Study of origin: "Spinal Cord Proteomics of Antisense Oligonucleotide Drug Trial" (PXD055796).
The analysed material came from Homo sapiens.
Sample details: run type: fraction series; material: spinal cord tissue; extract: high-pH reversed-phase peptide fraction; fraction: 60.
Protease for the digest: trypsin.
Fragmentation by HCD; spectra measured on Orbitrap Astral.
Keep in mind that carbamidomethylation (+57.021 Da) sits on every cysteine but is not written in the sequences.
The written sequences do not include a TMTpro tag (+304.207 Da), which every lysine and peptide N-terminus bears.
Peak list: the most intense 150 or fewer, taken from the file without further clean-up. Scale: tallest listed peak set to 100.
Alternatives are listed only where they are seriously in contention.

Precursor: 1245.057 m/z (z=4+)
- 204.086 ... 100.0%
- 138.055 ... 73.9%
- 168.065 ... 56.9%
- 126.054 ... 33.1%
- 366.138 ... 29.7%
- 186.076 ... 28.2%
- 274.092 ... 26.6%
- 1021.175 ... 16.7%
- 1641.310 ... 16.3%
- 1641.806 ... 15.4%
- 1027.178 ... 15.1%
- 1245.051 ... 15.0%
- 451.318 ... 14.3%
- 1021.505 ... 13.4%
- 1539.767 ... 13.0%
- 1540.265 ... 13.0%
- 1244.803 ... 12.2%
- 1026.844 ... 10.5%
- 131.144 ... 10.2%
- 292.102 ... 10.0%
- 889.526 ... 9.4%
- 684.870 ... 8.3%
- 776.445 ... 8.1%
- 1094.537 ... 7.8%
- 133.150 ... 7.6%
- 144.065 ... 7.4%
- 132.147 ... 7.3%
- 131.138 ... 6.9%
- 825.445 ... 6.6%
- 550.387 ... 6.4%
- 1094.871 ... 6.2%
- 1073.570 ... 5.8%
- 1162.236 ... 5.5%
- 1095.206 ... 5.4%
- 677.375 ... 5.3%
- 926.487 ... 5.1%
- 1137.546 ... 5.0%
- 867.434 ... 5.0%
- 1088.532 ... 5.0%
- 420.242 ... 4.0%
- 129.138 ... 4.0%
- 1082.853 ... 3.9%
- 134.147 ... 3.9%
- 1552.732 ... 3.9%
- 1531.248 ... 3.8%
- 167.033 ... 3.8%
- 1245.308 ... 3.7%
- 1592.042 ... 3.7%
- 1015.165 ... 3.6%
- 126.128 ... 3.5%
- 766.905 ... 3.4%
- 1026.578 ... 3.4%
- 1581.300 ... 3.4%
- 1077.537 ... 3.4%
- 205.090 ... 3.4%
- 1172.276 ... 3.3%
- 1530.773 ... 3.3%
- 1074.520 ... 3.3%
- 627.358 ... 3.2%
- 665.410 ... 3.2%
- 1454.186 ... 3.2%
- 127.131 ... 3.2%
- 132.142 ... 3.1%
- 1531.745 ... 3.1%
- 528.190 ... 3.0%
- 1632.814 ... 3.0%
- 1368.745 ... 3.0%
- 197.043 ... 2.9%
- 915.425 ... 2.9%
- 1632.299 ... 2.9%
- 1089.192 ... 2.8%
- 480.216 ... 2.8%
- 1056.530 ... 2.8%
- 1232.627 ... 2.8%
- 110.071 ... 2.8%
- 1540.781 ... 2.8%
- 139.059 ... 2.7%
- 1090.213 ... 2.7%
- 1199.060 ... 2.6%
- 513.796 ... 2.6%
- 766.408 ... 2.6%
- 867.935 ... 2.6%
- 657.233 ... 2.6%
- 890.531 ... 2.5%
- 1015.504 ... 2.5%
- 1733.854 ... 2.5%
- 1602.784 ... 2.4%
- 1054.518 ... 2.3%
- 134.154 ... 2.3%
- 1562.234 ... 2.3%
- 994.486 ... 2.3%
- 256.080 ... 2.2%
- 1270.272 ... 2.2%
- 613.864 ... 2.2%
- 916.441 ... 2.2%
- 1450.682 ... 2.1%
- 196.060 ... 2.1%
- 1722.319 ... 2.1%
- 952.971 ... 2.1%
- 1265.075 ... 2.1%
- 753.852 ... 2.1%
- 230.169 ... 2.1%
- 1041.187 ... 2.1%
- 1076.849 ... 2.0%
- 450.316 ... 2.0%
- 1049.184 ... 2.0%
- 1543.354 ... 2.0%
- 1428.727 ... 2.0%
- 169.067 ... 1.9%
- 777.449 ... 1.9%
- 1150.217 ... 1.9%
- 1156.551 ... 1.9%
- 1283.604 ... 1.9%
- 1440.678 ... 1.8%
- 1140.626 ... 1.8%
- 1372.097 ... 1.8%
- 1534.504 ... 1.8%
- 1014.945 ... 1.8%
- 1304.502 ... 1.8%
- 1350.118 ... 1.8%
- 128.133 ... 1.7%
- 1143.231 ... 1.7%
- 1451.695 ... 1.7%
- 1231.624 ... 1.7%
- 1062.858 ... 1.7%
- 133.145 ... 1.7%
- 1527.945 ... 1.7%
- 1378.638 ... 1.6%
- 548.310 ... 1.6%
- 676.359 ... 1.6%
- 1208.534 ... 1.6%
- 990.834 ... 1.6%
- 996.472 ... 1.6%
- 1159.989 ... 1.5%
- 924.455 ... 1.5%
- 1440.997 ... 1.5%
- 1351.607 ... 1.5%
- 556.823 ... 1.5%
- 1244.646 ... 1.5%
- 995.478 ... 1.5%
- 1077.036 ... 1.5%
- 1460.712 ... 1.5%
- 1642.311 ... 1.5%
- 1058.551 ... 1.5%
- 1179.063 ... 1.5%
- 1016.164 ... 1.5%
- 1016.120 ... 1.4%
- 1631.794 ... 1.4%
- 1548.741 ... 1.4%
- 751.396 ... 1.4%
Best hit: DGSIVIHNLDYSDN(+1897.68)GTFTCDVK with an M+1 precursor
Confidence: 0.90
Runners-up: none
Modifications: an N-glycan of composition HexNAc4Hex4Fuc1NeuAc1 on N14; Calculated monoisotopic mass: 4975.2082 Da; Bonds covered: 18 of 21; From protein: Myelin protein P0 (MPZ, P25189); Observed mass: 4976.199 Da (M+1 peak)
Explained peaks: 110.071: imm. H; 126.128: reporter; 127.131: reporter; 128.133: reporter; 129.138: reporter; 131.138: reporter; 131.144: reporter; 132.142: reporter; 132.147: reporter; 133.145: reporter; 133.150: reporter; 134.147: reporter; 134.154: reporter; 138.055: oxonium HexNAc fragment; 139.059: oxonium HexNAc fragment M+1; 144.065: oxonium HexNAc fragment; 168.065: oxonium HexNAc-2H2O; 169.067: oxonium HexNAc-2H2O M+1; 186.076: oxonium HexNAc-H2O; 204.086: oxonium HexNAc; 205.090: oxonium HexNAc M+1; 274.092: oxonium NeuAc-H2O; 292.102: oxonium NeuAc; 366.138: oxonium HexHexNAc; 420.242: b1; 451.318: y1; 480.216: internal HNLD; 513.796: b7²⁺; 528.190: oxonium Hex2HexNAc; 550.387: y2; 627.358: b9²⁺; 657.233: oxonium HexHexNAcNeuAc; 665.410: y3; 676.359: b10-NH3²⁺; 677.375: b4; 684.870: b10²⁺; 766.408: b11²⁺; 766.905: b11²⁺ M+1; 776.445: b5; 777.449: b5 M+1; 825.445: y4; 867.434: b13²⁺; 867.935: b13²⁺ M+1; 889.526: b6; 890.531: b6 M+1; 924.455: b14²⁺; 926.487: y5; 952.971: b15²⁺; 994.486: b16-H2O²⁺; 1026.578: b7; 1026.844: Y0³⁺; 1027.178: Y0³⁺ M+1; 1056.530: y6-NH3; 1073.570: y6; 1094.537: Y1³⁺; 1094.871: Y1³⁺ M+1; 1095.206: Y1³⁺ M+2; 1140.626: b8; 1143.231: Y1+Fuc³⁺; 1162.236: Y2³⁺; 1199.060: b19-NH3²⁺; 1231.624: y8; 1232.627: y8 M+1; 1244.803: parent⁴⁺; 1245.051: parent⁴⁺ M+1; 1245.308: parent⁴⁺ M+2; 1265.075: b20²⁺; 1270.272: Y4³⁺; 1368.745: b10; 1539.767: Y0²⁺; 1540.265: Y0²⁺ M+1; 1641.310: Y1²⁺; 1641.806: Y1²⁺ M+1; 1642.311: Y1²⁺ M+2; 1733.854: b13